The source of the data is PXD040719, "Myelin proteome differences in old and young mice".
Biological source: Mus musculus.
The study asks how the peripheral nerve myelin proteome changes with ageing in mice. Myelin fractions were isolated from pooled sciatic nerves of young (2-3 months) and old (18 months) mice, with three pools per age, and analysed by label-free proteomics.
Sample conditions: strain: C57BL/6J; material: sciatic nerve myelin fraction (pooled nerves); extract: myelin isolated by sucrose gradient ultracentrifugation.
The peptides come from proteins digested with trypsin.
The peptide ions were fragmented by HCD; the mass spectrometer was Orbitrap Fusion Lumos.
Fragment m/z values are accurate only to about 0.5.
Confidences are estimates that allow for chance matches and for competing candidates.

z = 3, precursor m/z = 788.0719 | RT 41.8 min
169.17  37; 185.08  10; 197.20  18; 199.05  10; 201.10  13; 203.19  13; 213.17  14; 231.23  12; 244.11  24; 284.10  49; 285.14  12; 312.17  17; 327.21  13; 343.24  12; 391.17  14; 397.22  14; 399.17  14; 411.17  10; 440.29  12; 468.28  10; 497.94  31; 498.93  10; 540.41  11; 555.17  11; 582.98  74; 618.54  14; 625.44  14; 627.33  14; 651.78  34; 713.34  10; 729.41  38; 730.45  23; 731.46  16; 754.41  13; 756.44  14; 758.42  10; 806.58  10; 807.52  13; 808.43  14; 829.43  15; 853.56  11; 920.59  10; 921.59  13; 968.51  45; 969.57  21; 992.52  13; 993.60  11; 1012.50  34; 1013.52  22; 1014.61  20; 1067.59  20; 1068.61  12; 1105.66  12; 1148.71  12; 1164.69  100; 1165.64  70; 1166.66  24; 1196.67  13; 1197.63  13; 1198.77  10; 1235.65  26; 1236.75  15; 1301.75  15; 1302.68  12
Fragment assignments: y2 (244.11), y3 (391.17), y5 (625.44), y6 (754.41), y7 (853.56), y8 (968.51), y9 (1067.59), y10 (1164.69), y10^2 (582.98), y11 (1235.65), y11^2 (618.54), b2 (231.23), b2-18 (213.17), b8-18 (713.34), a2 (203.19), y8 iso1 (969.57), y9 iso1 (1068.61), y10 iso1 (1165.64), y11 iso1 (1236.75)
Peptide call: MVTGALGTPADLAPVDVEFSFPK
Posterior probability: 0.99
Modified residues: none | Calculated mass: 2361.1926 Da | Share of listed intensity explained: 41% | Bonds covered: 10 of 22 | Protein match: Periaxin (Prx, O55103) | Protein's organism: Mus musculus | Residues whose order the peaks leave open: M1-V2, T3-L12, F19-S20, P22-K23